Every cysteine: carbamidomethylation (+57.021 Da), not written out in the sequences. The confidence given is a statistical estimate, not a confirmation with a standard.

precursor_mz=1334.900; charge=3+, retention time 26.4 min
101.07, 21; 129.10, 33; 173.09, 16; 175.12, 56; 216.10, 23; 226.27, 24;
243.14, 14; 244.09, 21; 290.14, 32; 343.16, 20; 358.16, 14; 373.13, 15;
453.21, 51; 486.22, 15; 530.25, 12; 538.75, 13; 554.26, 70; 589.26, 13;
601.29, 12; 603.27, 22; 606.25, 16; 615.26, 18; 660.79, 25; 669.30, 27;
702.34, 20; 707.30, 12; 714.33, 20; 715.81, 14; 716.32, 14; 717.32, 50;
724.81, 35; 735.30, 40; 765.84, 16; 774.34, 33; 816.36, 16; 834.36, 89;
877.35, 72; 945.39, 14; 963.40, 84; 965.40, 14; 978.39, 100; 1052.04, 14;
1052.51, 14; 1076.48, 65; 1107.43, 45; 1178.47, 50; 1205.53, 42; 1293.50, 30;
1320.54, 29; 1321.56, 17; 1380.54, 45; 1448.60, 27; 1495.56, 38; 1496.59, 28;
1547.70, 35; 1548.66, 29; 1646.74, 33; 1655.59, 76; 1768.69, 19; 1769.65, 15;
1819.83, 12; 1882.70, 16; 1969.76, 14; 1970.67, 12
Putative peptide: KCDTTEVELEDQVVTASQSNICDSDAETCYTYDR, 99%
Mods: only the fixed ones
Elemental formula: C161H252N44O69S3
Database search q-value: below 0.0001
Residues the ladder does not order: K1-T5, T15-Q18
What each peak is: 175.12 [y1], 290.14 [y2], 453.21 [y3], 554.26 [y4], 717.32 [y5], 877.35 [y6], 978.39 [y7], 1107.43 [y8], 1178.47 [y9], 1293.50 [y10], 1380.54 [y11], 1495.56 [y12], 1655.59 [y13], 1768.69 [y14], 1882.70 [y15], 1969.76 [y16], 606.25 [b5], 735.30 [b6], 834.36 [b7], 963.40 [b8], 1076.48 [b9], 538.75 [b9^2], 1205.53 [b10], 603.27 [b10^2], 1320.54 [b11], 660.79 [b11^2], 1448.60 [b12], 724.81 [b12^2], 1547.70 [b13], 774.34 [b13^2], 1646.74 [b14], 816.36 [b7-H2O], 945.39 [b8-H2O], 715.81 [b12-H2O^2], 765.84 [b13-NH3^2], 707.30 [a6], 173.09 [internal TA], 216.10 [internal SQ], 243.14 [internal EL], 244.09 [internal DQ], 343.16 [internal DQV], 358.16 [internal EVE], 373.13 [internal EDQ], 486.22 [internal LEDQ], 101.07 [imm(Q)], 716.32 [b12-H2O^2 iso1]

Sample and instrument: The sample was digested using trypsin. Source instrument: Orbitrap Exploris 480.